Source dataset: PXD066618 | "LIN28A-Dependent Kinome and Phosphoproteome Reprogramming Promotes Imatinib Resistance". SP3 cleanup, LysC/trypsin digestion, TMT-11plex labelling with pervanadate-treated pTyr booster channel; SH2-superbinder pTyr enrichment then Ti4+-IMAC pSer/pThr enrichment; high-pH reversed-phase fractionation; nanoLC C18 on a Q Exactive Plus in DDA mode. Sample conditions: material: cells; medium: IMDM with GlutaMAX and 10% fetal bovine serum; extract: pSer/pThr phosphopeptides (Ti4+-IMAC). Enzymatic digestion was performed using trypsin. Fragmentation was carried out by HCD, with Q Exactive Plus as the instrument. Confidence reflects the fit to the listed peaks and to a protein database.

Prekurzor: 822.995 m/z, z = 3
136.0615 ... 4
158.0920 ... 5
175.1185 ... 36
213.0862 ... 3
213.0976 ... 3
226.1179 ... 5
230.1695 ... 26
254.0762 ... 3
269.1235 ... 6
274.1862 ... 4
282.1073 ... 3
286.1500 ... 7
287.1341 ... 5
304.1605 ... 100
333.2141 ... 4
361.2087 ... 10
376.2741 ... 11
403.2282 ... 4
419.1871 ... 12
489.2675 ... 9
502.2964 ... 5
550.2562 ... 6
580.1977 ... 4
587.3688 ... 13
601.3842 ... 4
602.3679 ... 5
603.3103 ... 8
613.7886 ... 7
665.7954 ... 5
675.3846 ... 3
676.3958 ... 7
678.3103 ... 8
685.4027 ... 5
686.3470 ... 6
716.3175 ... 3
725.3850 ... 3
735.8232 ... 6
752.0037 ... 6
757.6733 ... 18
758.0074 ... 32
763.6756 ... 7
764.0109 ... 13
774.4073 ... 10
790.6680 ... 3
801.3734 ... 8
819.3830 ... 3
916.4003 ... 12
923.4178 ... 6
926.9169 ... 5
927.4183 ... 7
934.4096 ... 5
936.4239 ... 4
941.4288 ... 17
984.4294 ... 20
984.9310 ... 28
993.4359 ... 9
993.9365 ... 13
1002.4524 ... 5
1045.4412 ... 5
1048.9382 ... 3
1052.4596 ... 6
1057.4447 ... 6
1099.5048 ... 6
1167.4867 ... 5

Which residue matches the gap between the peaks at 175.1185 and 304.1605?
Between the peaks lies a gap of 129.0420, matching glutamate (E), for which the residue mass is 129.0426.

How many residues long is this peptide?
Its length is 17 residues.

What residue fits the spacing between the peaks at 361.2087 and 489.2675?
The difference is 128.0588, which corresponds to glutamine (Q), residue mass 128.0586.

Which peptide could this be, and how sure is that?
[TMT6plex]-MQNT[Phospho]DDEERPQLS[Phospho]DDER
Confidence: confident

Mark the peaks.
y1-NH3+ (158.0920), y1+ (175.1185), int(PQ) (226.1179), cleaved tag (230.1695), y2-H2O+ (286.1500), y2-NH3+ (287.1341), y2+ (304.1605), a1+ (333.2141), b1+ (361.2087), y3+ (419.1871), b2+ (489.2675), b3+ (603.3103), y10-H3PO4++ (613.7886), b9-H3PO4++ (665.7954), y11-H3PO4++ (678.3103), b4-H3PO4+ (686.3470), y6-H3PO4+ (716.3175), y12-H3PO4++ (735.8232), b5-H3PO4+ (801.3734), b6-H3PO4+ (916.4003), y8-H3PO4+ (941.4288), b7-H3PO4+ (1045.4412)

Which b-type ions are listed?
b1, b2 and b3.